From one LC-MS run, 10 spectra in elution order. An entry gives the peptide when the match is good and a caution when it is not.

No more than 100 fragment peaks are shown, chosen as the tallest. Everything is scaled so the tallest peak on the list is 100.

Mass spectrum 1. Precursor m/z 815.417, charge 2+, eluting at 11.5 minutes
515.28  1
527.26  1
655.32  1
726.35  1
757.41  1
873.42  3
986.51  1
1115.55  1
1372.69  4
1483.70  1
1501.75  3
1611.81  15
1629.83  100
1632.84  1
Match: EKKEEIFAQHGDAK
Conf.: 0.90
Next best: none
Protein's organism: Flavobacterium johnsoniae
Explained peaks:
515.28  b(4)
527.26  y(5)
655.32  y(6)
726.35  y(7)
757.41  b(6)
873.42  y(8)
986.51  y(9)
1115.55  y(10)
1372.69  y(12)
1483.70  b(13)
1629.83  precursor

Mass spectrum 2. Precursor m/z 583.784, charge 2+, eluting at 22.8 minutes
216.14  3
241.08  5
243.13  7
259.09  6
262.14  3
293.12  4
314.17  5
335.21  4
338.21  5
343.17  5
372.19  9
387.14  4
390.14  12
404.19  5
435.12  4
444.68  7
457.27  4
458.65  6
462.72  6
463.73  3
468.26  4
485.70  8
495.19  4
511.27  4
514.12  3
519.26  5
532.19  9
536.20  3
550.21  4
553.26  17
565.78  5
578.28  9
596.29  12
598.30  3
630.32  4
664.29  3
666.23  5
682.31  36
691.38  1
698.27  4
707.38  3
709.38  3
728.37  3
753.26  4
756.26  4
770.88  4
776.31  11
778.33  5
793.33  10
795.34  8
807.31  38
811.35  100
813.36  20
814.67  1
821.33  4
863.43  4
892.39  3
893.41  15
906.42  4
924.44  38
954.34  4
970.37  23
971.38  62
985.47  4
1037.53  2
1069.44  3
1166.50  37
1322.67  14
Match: ELIEEYQDK
Conf.: 0.99
Next best: none
Protein's organism: Flavobacterium johnsoniae
Explained peaks:
243.13  b(2)
262.14  y(2)
372.19  y(3)-18
462.72  y(7)(2+)
519.26  y(8)(2+)
536.20  internal-EYQD
553.26  y(4)
596.29  b(5)-18
664.29  y(5)-18
682.31  y(5)
793.33  y(6)-18
811.35  y(6)
906.42  y(7)-18
924.44  y(7)
1037.53  y(8)

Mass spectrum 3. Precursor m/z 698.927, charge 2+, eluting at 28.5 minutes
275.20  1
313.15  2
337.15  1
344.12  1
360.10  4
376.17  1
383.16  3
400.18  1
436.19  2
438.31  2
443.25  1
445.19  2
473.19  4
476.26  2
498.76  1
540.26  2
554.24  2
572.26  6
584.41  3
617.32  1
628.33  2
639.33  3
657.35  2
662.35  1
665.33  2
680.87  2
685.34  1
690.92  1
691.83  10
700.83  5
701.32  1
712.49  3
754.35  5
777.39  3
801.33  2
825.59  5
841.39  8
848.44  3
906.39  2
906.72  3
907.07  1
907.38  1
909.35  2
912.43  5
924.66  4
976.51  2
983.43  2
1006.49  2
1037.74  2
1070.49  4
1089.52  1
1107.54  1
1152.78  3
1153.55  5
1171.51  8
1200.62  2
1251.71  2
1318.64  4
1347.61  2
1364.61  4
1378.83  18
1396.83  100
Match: EDDLVLKPVLKK
Conf.: 0.90
Next best: none
Protein's organism: Flavobacterium johnsoniae
Explained peaks:
275.20  y(2)
360.10  b(3)
445.19  a(4)
473.19  b(4)
554.24  b(5)-18
572.26  b(5)
584.41  y(5)
657.35  a(6)
685.34  b(6)
712.49  y(6)
825.59  y(7)
924.66  y(8)
1037.74  y(9)
1152.78  y(10)
1396.83  precursor

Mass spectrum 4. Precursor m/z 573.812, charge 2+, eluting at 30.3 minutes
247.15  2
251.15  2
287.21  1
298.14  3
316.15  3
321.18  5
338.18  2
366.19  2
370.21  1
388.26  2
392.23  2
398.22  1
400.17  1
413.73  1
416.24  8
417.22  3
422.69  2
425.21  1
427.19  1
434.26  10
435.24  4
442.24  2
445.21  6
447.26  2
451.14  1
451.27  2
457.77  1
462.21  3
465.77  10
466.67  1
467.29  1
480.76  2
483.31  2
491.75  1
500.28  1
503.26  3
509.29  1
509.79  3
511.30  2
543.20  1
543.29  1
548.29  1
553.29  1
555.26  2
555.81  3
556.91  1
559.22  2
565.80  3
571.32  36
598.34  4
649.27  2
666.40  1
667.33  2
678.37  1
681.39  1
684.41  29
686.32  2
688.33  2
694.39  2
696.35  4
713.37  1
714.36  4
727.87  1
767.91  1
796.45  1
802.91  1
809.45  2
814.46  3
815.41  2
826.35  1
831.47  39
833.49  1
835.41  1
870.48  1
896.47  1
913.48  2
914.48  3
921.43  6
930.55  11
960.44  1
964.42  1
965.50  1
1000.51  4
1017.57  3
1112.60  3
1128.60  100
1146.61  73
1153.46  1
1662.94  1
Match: ESVFLHLSSK
Conf.: 0.99
Next best: none
Explained peaks:
298.14  b(3)-18
316.15  b(3)
321.18  y(3)
398.22  internal-FLH
413.73  b(7)(2+)
416.24  y(7)(2+)
425.21  internal-HLSS
434.26  y(4)
445.21  b(4)-18
451.27  internal-LHLS
465.77  y(8)(2+)
491.75  b(9)-18(2+)
500.28  y(9)-18(2+)
509.29  y(9)(2+)
511.30  internal-FLHL
571.32  y(5)
666.40  y(6)-18
684.41  y(6)
713.37  b(6)
814.46  y(7)-17
831.47  y(7)
913.48  b(8)
930.55  y(8)
1000.51  b(9)
1017.57  y(9)
1146.61  precursor

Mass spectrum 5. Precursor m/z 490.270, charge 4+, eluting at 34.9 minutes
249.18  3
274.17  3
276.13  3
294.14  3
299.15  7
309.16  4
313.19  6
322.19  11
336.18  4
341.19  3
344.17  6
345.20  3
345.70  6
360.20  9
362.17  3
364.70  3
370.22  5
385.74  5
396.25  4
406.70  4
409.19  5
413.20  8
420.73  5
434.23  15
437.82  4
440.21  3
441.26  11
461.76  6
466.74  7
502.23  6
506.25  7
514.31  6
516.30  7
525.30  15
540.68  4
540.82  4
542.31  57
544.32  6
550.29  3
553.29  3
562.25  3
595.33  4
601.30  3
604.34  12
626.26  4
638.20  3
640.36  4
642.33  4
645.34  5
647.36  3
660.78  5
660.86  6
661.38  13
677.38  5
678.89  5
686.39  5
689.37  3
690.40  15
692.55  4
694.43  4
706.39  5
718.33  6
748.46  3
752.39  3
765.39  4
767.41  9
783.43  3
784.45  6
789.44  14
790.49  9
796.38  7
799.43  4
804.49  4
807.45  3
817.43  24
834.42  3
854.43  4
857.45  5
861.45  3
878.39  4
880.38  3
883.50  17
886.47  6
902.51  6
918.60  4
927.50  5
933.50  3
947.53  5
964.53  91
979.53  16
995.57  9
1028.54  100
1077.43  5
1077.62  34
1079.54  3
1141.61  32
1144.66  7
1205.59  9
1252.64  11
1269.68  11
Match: RVGGATFQIPM[Oxidation]QIRPDR
Conf.: 0.90
Next best: none
Protein's organism: Flavobacterium johnsoniae
Explained peaks:
336.18  b(7)-18(2+)
345.20  b(7)(2+)
370.22  b(4)
441.26  b(5)
506.25  y(8)-17(2+)
514.31  a(6)
542.31  b(6)
661.38  a(7)
689.37  b(7)
767.41  y(6)-17
784.45  y(6)
789.44  a(8)
799.43  b(8)-18
817.43  b(8)
964.53  y(8)-64
979.53  precursor(2+)
1028.54  y(8)
1077.62  y(9)-64
1141.61  y(9)
1252.64  y(10)-17
1269.68  y(10)

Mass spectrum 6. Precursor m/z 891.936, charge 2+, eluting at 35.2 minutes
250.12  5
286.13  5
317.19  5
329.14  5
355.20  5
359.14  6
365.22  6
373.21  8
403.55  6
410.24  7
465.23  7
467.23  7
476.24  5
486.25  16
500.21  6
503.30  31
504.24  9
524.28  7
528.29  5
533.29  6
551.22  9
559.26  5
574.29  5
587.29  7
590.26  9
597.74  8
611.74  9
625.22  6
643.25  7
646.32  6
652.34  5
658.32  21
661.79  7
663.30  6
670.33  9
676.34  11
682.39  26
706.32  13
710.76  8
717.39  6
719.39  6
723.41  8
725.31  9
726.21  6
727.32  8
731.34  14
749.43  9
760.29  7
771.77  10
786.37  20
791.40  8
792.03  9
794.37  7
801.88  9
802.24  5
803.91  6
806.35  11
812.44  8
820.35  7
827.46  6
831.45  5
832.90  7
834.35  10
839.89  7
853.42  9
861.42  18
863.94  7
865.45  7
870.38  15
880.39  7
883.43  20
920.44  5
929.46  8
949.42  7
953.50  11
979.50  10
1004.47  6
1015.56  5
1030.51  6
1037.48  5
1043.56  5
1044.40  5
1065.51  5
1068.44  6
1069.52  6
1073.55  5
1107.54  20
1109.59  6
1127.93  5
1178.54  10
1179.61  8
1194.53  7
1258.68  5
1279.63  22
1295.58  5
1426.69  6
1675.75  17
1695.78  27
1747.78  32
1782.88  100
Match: GTLTMTAQNFNTSAGLR
Conf.: 0.90
Next best: none
Protein's organism: Flavobacterium johnsoniae
Explained peaks:
355.20  b(4)-18
373.21  b(4)
503.30  y(5)
504.24  b(5)
587.29  b(6)-18
658.32  b(7)-18
676.34  b(7)
786.37  b(8)-18
803.91  y(15)-18(2+)
865.45  y(8)
883.43  precursor-17(2+)
979.50  y(9)
1065.51  b(10)
1107.54  y(10)
1279.63  y(12)
1782.88  precursor

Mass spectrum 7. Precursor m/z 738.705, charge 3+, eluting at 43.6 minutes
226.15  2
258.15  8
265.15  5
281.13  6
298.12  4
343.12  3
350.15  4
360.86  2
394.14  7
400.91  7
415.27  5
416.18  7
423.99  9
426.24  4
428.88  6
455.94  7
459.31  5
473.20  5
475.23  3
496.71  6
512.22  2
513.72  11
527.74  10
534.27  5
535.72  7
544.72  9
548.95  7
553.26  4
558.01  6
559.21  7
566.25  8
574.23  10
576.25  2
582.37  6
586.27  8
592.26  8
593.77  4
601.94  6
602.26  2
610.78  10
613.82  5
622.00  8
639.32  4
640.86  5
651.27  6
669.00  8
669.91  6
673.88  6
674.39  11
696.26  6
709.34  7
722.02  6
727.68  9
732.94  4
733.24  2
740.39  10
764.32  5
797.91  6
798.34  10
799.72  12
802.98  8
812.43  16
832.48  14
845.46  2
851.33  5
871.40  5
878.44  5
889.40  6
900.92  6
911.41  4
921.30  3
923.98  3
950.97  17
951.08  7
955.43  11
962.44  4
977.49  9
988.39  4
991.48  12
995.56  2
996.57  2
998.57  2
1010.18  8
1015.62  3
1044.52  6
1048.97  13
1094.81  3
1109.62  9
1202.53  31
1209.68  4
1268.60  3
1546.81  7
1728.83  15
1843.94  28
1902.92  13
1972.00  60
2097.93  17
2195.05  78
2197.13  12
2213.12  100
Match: QNAGGYYNHTLYFNILTPK
Conf.: 0.90
Next best: none
Explained peaks:
544.72  b(10)-18(2+)
574.23  b(6)-17
673.88  y(11)(2+)
812.43  y(13)(2+)
832.48  y(7)
851.33  b(8)-17
950.97  y(16)(2+)
977.49  y(17)-18(2+)
988.39  b(9)-17
995.56  y(8)
996.57  y(8) isotope
1202.53  b(11)-17
1209.68  y(10)
1843.94  y(15)
1972.00  y(17)

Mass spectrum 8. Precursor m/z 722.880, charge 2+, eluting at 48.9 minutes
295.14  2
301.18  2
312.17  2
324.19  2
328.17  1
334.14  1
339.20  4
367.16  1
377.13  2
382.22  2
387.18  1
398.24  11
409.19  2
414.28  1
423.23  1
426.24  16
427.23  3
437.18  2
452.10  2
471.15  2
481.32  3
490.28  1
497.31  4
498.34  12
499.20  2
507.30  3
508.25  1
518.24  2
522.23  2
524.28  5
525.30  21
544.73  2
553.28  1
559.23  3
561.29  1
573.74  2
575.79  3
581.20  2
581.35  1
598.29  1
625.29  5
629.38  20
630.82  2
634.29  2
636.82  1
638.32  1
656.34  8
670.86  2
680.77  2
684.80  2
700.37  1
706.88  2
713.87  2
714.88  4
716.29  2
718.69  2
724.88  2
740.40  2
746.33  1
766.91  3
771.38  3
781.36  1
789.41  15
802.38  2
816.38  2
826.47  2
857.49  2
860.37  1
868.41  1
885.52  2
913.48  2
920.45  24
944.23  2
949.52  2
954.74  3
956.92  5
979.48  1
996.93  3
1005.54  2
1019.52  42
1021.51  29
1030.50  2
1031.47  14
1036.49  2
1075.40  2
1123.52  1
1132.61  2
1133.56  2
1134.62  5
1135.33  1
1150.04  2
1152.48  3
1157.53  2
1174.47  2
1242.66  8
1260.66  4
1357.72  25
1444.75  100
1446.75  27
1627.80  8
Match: SPQIVMC[Carbamidomethyl]MPLLR
Conf.: 0.99
Next best: none
Protein's organism: Flavobacterium johnsoniae
Explained peaks:
295.14  b(3)-18
339.20  internal-PQI
426.24  b(4)
481.32  y(4)-17
497.31  a(5)
498.34  y(4)
507.30  b(5)-18
525.30  b(5)
629.38  y(5)
630.82  y(10)(2+)
638.32  b(6)-18
656.34  b(6)
713.87  precursor-18(2+)
789.41  y(6)
816.38  b(7)
920.45  y(7)
1019.52  y(8)
1132.61  y(9)
1157.53  b(10)
1260.66  y(10)
1357.72  y(11)
1444.75  precursor

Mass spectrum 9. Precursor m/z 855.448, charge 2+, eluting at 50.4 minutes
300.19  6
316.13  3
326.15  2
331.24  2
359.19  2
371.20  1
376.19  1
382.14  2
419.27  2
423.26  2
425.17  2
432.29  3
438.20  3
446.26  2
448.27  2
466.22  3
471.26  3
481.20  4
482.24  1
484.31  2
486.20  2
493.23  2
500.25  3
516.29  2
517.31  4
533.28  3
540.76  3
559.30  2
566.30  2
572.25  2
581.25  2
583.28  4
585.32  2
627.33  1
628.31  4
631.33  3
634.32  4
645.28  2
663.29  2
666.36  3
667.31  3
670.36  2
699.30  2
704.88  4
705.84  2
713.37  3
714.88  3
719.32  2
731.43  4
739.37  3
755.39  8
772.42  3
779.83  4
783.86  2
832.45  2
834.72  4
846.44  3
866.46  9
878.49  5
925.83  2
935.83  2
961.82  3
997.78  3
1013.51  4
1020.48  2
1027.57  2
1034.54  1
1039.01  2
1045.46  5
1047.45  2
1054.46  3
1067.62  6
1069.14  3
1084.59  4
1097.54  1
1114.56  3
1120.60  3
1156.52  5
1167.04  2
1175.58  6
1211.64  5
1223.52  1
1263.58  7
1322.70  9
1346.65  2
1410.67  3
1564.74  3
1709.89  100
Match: LGNSQQGFFTLADALK
Conf.: 0.90
Next best: none
Explained peaks:
331.24  y(3)
446.26  y(4)
482.24  b(5)-18
500.25  b(5)
517.31  y(5)
533.28  y(10)-17(2+)
628.31  b(6)
667.31  b(7)-18
713.37  y(13)(2+)
731.43  y(7)
846.44  precursor-18(2+)
878.49  y(8)
1175.58  b(11)-18
1709.89  precursor

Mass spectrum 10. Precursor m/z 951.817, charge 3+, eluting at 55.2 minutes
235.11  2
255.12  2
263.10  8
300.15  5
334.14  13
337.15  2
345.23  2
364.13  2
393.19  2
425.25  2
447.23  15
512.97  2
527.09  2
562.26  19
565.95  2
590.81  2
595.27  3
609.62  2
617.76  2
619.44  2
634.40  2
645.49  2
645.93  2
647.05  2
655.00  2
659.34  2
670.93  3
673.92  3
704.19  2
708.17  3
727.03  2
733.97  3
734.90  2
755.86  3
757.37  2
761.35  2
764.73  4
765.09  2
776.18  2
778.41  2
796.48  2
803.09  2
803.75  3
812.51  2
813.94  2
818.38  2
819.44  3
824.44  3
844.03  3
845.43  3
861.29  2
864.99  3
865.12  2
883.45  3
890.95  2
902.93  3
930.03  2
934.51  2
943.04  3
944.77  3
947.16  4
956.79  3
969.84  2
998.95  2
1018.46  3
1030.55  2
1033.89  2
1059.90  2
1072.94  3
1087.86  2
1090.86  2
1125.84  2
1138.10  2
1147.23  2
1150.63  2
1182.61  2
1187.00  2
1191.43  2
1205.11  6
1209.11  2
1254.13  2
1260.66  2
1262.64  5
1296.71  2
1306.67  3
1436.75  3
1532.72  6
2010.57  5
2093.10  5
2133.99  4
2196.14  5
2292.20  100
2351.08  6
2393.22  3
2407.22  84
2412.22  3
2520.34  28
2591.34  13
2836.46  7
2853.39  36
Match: DFAIDPTGNYLLVGHQYTNDIVIFK
Conf.: 0.60
Next best: none
Explained peaks:
235.11  a(2)
263.10  b(2)
300.15  internal-AID
334.14  b(3)
447.23  b(4)
562.26  b(5)
1138.10  y(20)-17(2+)
1260.66  y(22)(2+)
2292.20  y(20)
2407.22  y(21)
2520.34  y(22)
2591.34  y(23)

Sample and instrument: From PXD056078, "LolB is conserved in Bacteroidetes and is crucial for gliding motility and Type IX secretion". Taxonomy: Flavobacterium johnsoniae. Membranes pelleted by ultracentrifugation, inner membrane solubilized with N-lauroylsarcosine; FASP trypsin digestion; nanoElute2 60 min gradient, C18 25 cm column; timsTOF Pro PASEF; PEAKS label-free quantification. Cleaved with trypsin. The peptides were measured on timsTOF Pro.